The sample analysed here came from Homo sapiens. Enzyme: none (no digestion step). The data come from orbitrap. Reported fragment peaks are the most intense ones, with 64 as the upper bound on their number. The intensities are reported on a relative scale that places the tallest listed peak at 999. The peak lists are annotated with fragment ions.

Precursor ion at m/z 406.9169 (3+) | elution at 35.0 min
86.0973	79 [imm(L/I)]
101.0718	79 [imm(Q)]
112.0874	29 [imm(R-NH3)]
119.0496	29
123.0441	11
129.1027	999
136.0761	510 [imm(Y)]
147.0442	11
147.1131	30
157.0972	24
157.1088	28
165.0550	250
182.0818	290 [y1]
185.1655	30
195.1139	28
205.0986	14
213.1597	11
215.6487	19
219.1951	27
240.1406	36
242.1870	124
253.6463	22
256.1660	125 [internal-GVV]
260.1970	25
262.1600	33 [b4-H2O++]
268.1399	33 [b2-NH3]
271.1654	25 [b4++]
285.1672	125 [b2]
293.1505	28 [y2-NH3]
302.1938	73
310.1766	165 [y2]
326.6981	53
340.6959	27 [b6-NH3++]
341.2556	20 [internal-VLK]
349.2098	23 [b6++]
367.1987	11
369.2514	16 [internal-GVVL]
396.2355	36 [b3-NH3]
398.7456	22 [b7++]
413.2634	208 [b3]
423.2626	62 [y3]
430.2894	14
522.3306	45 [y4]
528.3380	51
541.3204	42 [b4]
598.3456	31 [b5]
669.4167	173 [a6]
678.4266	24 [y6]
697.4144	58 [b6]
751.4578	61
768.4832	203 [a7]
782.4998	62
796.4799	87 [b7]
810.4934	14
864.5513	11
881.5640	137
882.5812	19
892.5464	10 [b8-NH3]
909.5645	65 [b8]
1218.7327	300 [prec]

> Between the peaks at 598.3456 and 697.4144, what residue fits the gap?
The step is 99.0688; valine (V) has residue mass 99.0684 and matches it.

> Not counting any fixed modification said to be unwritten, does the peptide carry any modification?
No, nothing to report.

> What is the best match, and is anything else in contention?
RQKQGVVLKY
Estimated probability: 0.99

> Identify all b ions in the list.
b2, b3, b4, b5, b6, b7 and b8.

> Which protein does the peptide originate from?
Interferon-induced, double-stranded RNA-activated protein kinase (EIF2AK2, P19525), residues 18 to 27.